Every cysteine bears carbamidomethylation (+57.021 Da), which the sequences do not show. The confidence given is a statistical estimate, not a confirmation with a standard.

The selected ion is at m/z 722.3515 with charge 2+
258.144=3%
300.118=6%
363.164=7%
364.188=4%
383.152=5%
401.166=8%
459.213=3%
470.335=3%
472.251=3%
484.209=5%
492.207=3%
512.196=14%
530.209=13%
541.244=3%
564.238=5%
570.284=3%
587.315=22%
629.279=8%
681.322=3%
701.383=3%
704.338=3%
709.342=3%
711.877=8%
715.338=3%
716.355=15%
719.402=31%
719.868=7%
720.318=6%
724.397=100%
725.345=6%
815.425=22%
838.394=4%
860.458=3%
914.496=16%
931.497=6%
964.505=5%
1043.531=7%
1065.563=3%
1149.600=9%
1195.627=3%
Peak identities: 587.315: y5 | 716.355: y6 +E | 815.425: y7 +V | 914.496: y8 +V | 1043.531: y9 +E | 300.118: b3 +(+26)-SGE | 401.166: b4 +T | 530.209: b5 +E | 629.279: b6 +V | 472.251: y4-H2O | 570.284: y5-NH3 | 383.152: b4-H2O | 512.196: b5-H2O
Candidates: {"(+26)-SGETEVVEPSEVR": "probable"}
Mods: an acetaldehyde adduct on the N-terminus
Precursor mass error: -0.3 ppm
Bond coverage: 6 of 12
Order not shown by the fragments: S1-E3, P9-R13

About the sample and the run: Taxon: Arabidopsis thaliana. Recorded for this sample: extract: IgG bead affinity purification, in-gel tryptic digest. Protein cleavage by trypsin. Instrument: maXis.